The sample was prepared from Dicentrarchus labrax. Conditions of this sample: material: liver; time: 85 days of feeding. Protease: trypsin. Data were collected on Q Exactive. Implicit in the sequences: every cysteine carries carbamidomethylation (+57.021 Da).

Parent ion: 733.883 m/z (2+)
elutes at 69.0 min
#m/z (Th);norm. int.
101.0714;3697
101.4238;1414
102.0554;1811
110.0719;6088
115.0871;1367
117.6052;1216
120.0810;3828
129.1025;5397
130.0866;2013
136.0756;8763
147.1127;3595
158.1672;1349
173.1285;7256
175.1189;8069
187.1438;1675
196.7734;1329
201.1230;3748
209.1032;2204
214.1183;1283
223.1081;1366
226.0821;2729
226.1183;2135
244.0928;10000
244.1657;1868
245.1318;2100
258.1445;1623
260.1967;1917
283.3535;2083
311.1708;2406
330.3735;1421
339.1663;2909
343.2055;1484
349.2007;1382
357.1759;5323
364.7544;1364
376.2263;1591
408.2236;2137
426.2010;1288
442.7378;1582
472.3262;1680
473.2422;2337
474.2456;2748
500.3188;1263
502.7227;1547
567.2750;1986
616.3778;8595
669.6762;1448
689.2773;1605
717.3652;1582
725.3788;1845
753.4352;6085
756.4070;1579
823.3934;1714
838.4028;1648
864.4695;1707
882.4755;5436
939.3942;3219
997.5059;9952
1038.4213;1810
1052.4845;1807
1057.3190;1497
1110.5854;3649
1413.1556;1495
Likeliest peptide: ENLLDEHGSIALR - 99%
PTMs: none | Formula: C62H103N19O22 | Backbone bonds with an ion: 8 of 12 | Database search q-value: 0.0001 | Source protein: Spectrin alpha chain, non-erythrocytic 1 (sptan1, A0A8C4ER16) | Species: Dicentrarchus labrax | Neutral mass: 1465.751 Da | Order taken from the database: E1-N2, G8-S9, I10-L12
Annotation: b2 at 244.09, y9 at 997.51, y6 at 616.38, y1 at 175.12, int SI-CO at 173.13, H immonium at 110.07, y7 at 753.44, y8 at 882.48, b3 at 357.18, int SI at 201.12, y10 at 1110.59, b3-H2O at 339.17, b2-H2O at 226.08, b5-H2O at 567.28, prec-NH3(2+) at 725.38, a1 at 102.06, y8-H2O at 864.47, y4 at 472.33, int GSI at 258.14, b7(2+) at 426.20